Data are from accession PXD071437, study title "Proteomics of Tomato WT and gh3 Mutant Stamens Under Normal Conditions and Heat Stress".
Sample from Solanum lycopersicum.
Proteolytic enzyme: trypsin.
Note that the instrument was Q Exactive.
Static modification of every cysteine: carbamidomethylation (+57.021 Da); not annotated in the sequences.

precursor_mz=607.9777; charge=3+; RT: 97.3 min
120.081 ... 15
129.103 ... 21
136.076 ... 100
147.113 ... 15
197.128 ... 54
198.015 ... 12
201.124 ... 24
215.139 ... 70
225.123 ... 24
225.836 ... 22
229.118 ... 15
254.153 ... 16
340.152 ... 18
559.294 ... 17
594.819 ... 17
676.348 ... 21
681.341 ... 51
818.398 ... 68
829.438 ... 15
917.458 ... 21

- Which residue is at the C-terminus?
  Residue: lysine (K).

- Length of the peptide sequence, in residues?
  It contains 15 residues.

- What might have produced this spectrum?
  ELDLYASLVHCFNLK
Probability: 0.99

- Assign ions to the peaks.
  {"136.076": "imm. Y", "215.139": "a2", "818.398": "y6", "681.341": "y5", "201.124": "internal SL", "225.123": "b2-H2O", "917.458": "y7", "129.103": "y1-H2O", "676.348": "y11(2+)", "340.152": "b3-H2O", "594.819": "y10(2+)", "559.294": "y9(2+)", "147.113": "y1", "229.118": "internal LD", "120.081": "imm. F"}

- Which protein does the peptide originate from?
  NADP-dependent isocitrate dehydrogenase-like protein (O82004), residues 141 to 155; the same sequence is also encoded elsewhere (other genes: 1).

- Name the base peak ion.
  The peak at m/z 136.076 is the ion imm. Y, which here means the immonium ion of tyrosine.

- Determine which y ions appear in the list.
  y1, y5, y6, y7, y9, y10 and y11.

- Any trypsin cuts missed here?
  Missed cleavages: none.